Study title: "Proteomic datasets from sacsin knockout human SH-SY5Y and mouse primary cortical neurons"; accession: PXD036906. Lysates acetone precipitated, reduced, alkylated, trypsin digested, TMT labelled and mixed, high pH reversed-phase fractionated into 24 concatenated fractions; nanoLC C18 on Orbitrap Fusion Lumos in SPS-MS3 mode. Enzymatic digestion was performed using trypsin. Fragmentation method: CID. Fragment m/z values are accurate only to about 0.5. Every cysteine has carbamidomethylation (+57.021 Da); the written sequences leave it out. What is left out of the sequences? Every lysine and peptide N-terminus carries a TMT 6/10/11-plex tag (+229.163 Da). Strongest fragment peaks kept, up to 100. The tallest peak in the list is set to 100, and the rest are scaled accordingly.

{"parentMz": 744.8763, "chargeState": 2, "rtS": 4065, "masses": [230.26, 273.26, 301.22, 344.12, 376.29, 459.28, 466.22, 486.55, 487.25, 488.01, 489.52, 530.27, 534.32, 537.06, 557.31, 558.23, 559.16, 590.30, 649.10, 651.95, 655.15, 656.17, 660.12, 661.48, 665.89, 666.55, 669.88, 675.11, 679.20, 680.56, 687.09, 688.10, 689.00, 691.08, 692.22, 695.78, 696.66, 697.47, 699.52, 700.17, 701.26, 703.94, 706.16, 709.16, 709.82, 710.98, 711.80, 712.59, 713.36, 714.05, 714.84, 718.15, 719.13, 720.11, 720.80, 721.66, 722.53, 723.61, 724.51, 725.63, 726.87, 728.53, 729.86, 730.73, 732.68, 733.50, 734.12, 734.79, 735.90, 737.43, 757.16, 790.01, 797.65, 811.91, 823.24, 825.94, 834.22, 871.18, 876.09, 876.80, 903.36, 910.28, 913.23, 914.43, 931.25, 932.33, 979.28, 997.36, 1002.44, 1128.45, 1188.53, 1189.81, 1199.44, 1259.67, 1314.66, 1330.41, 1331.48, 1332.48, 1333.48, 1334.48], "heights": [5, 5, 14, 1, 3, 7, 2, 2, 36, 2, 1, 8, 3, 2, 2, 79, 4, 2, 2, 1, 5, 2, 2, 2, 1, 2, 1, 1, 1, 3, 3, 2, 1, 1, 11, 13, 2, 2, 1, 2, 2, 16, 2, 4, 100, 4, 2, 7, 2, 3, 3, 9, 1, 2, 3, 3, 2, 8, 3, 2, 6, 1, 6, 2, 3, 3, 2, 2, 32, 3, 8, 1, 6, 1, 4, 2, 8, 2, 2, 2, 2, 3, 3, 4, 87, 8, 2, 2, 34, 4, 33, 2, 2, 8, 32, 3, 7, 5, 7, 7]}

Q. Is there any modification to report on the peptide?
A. Nope.

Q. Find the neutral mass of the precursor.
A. 1487.738 Da, obtained as 2 × (m/z − 1.00728).

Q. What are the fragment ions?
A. 737.43 y7, 931.25 y9 +PP, 1002.44 y10 +A, 1188.53 y11 +W, 301.22 b1 +A, 487.25 b2 +W, 558.23 b3 +A, 1128.45 b9, 1314.66 b11 +AD, 914.43 y9-NH3, 273.26 a1, 459.28 a2, 530.27 a3, 735.90 p-H2O 2+, 559.16 b3 iso1, 932.33 y9 iso1

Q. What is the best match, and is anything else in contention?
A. AWAPPASSMADR (99%)

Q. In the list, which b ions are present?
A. b1, b2, b3, b9 and b11.

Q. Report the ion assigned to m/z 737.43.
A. For m/z 737.43, the assignment is y7: the last 7 residues (ASSMADR), charge 1+.

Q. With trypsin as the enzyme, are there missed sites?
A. No, none.

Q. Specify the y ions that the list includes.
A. y7, y9, y10 and y11.